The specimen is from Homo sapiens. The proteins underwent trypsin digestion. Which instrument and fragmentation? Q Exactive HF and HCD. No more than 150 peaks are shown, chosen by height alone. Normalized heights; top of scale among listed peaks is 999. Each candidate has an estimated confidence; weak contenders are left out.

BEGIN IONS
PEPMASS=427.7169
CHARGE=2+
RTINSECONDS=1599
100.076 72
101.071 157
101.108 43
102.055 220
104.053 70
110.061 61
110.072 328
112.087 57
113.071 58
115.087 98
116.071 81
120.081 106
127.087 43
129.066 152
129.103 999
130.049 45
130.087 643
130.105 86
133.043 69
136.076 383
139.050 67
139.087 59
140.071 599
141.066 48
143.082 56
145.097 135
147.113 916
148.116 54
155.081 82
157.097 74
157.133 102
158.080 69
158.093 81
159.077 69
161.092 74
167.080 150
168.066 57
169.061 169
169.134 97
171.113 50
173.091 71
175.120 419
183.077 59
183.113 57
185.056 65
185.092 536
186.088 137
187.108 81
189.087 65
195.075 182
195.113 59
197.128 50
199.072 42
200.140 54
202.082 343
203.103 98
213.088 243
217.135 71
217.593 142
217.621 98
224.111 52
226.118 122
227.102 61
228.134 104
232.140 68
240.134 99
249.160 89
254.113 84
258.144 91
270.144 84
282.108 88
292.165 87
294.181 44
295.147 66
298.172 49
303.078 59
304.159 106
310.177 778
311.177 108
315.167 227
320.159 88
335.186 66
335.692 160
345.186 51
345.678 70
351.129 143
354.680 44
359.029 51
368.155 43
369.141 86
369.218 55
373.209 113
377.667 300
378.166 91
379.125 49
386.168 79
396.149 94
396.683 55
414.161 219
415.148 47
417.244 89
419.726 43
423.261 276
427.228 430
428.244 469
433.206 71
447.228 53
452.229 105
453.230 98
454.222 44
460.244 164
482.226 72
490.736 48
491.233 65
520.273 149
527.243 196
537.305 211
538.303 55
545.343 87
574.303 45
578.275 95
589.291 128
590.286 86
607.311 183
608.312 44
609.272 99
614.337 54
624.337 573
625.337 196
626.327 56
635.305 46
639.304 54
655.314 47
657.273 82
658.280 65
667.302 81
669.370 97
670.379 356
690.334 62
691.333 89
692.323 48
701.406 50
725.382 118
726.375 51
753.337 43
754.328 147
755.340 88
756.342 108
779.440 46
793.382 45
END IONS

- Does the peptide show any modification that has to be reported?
  No, there is none to report.

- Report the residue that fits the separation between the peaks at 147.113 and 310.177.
  Measured gap 163.064 versus residue mass 163.063: a match to tyrosine (Y).

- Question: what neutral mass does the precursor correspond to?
  853.419 Da; that is (m/z − 1.00728) times 2.

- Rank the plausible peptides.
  {"ETSNLYK": "firm"}

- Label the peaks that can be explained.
  - 101.108: immonium K
- 102.055: a1
- 129.103: y1-H2O
- 130.087: y1-NH3
- 130.105: y1-H2O isotope
- 136.076: immonium Y
- 147.113: y1
- 148.116: y1 isotope
- 203.103: a2
- 213.088: b2-H2O
- 292.165: y2-H2O
- 304.159: y5-NH3++
- 310.177: y2
- 311.177: y2 isotope
- 315.167: internal SNL
- 354.680: y6-NH3++
- 414.161: b4-H2O
- 415.148: b4-NH3
- 423.261: y3
- 520.273: y4-NH3
- 527.243: b5-H2O
- 537.305: y4
- 538.303: y4 isotope
- 607.311: y5-NH3
- 608.312: y5-NH3 isotope
- 624.337: y5
- 625.337: y5 isotope
- 725.382: y6